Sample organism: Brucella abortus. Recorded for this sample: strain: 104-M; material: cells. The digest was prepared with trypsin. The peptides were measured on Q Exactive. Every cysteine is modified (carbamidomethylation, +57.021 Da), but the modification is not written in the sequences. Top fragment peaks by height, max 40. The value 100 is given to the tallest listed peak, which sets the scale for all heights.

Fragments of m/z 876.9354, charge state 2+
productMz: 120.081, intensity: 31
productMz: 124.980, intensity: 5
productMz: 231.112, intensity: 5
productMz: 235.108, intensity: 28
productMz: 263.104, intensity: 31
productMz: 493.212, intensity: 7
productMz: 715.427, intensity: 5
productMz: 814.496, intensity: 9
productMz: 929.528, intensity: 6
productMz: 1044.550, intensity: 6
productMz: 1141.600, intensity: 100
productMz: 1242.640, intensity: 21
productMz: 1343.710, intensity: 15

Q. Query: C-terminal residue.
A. Arginine (R).

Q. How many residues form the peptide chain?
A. Its length is 14 residues.

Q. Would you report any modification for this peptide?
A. None.

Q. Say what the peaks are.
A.
* 715.427 = y5
* 814.496 = y6 +V
* 929.528 = y7 +D
* 1044.550 = y8 +D
* 1141.600 = y9 +P
* 1242.640 = y10 +T
* 1343.710 = y11 +T
* 263.104 = b2 +DF
* 493.212 = b4-H2O
* 235.108 = a2
* 120.081 = F immonium

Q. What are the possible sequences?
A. DFFTTPDDVWQILR, firm

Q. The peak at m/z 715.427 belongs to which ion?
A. Identity of m/z 715.427: y5 - the last 5 residues (WQILR), charge 1+.

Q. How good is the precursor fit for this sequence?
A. Referenced to the computed m/z of 876.9332, the error is +2.5 ppm.

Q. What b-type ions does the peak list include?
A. b2.